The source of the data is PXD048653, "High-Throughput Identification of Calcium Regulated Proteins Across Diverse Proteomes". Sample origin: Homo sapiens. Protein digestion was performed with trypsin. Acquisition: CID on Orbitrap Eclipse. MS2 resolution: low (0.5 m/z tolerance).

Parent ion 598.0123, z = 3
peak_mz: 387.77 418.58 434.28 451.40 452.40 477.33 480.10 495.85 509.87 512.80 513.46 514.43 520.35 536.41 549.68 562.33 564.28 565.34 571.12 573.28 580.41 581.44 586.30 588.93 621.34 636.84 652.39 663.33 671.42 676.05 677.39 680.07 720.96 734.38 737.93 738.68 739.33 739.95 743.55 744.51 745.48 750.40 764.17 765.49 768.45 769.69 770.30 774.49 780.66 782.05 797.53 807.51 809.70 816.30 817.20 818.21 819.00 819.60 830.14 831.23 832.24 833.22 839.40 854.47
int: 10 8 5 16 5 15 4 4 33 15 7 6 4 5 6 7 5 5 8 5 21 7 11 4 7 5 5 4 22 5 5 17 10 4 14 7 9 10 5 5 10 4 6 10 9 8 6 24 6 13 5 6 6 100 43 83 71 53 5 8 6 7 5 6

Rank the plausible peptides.
[+304.2071]-EW[+31.9898]IPRPPEK[+304.2071] 90%

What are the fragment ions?
387.77 y4^2; 451.40 y1; 452.40 y1 M+1; 509.87 b5^2; 571.12 y7^2; 580.41 y2; 581.44 y2 M+1; 652.39 b2; 677.39 y3; 680.07 y8^2; 765.49 b3; 774.49 y4

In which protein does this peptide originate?
Platelet-activating factor acetylhydrolase IB subunit beta (PAFAH1B1, P43034), residues 93 to 101.